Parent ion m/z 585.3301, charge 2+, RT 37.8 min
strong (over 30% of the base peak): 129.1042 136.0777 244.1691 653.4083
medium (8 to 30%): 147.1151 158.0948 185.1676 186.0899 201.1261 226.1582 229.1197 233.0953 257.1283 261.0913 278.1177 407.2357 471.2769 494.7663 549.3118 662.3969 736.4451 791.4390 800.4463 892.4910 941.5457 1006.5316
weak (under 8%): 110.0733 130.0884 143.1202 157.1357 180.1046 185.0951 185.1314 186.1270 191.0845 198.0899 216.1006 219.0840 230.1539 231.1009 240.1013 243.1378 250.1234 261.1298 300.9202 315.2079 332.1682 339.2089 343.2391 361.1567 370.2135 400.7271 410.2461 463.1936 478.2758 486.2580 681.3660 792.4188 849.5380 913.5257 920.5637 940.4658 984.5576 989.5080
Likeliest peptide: NAAIM[+15.9949]PLQAPK [near certain, 99%]
PTMs: oxidation on M5; Calculated monoisotopic mass: 1168.6274 Da; Precursor mass error: +15.6 ppm; Cleavages seen: 7 of 10; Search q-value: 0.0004; Residues whose order the peaks leave open: N1-A2, P6-Q8
Assigned peaks:
- 244.1691: y2
- 129.1042: y1-H2O
- 653.4083: y6
- 186.0899: b2
- 257.1283: b3
- 800.4463: y7
- 158.0948: a2
- 147.1151: y1
- 226.1582: y2-H2O
- 736.4451: y7-CH4SO
- 913.5257: y8
- 849.5380: y8-CH4SO
- 410.2461: int PLQA
- 400.7271: y7 2+
- 920.5637: y9-CH4SO
- 339.2089: int PLQ
- 315.2079: y3
- 370.2135: b4
- 130.0884: y1-NH3
- 240.1013: b3-NH3
- 332.1682: int AIM[+15.9949]
Apparently also in the isolation window: YNTELAAYPK, 2+, precursor 585.30. Ions: b2 278.1177, y3 407.2357, y4 478.2758, y5 549.3118, y6 662.3969, y7 791.4390, y8 892.4910, y9 1006.5316

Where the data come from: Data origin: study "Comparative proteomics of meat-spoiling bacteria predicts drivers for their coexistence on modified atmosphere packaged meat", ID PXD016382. The sample: material: bacterial cells; medium: meat simulation medium; time: exponential growth phase. Protease for the digest: trypsin. The measurements used Q Exactive HF-X as the mass spectrometer and HCD for fragmentation.